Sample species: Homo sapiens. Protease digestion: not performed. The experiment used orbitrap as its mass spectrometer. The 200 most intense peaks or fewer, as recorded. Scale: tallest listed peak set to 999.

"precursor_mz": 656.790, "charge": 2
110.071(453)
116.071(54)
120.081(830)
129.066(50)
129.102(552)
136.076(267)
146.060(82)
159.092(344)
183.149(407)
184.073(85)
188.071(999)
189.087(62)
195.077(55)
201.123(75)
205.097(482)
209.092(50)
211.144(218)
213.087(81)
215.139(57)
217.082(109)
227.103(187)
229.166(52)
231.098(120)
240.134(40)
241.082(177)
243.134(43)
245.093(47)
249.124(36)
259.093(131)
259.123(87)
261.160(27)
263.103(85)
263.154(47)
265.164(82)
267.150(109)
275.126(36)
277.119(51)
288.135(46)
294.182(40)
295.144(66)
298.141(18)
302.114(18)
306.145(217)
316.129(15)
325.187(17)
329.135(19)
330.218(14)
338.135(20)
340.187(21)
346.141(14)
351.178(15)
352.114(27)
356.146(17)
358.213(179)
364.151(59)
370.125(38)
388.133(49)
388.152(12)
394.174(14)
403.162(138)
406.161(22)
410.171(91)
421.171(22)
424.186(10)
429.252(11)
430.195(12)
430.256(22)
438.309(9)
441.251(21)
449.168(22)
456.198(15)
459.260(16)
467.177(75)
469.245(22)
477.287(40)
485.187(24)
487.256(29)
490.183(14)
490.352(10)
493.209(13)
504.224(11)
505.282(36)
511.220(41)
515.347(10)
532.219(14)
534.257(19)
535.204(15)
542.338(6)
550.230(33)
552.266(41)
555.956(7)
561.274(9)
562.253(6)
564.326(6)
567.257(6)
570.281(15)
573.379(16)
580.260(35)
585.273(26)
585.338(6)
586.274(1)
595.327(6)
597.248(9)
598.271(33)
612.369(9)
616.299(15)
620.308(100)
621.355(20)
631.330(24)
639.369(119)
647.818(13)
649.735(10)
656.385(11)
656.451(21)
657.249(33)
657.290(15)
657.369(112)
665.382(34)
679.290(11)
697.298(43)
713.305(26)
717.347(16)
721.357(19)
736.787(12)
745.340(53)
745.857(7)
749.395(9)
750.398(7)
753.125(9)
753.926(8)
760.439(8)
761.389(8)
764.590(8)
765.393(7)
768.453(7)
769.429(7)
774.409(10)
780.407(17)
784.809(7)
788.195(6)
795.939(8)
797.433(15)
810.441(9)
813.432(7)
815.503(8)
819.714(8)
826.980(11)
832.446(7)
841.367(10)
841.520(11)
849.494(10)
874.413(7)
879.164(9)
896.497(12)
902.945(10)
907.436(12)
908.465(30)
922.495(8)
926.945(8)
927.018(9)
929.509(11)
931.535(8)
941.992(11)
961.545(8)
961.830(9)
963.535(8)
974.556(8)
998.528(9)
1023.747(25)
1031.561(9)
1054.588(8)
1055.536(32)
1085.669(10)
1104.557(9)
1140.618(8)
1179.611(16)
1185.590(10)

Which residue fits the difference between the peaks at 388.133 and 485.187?
gap=97.054; residue=proline (P); residue mass=97.053

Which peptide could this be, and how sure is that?
EEEPIFFDTW (prob. 99%)

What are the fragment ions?
120.08 F immonium, 159.09 W immonium, 205.10 y1, 231.10 a2, 241.08 b2-H2O, 259.09 b2, 288.14 y2-H2O, 306.15 y2, 338.14 internal EEP-H2O, 340.19 internal EPI, 346.14 internal FDT-H2O, 356.15 internal EEP, 358.21 internal PIF, 364.15 internal FDT, 370.13 b3-H2O, 388.13 b3, 403.16 y3-H2O, 410.17 internal FFD, 421.17 y3, 467.18 b4-H2O, 485.19 b4, 487.26 internal EPIF, 505.28 internal PIFF, 511.22 internal FFDT, 550.23 y4-H2O, 580.26 b5-H2O, 598.27 b5, 620.31 internal PIFFD, 697.30 y5-H2O, 717.35 a6, 721.36 internal PIFFDT, 745.34 b6, 907.44 y7-H2O

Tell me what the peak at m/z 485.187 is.
At m/z 485.187 the ion is b4, which denotes the first 4 residues (EEEP), charge 1+.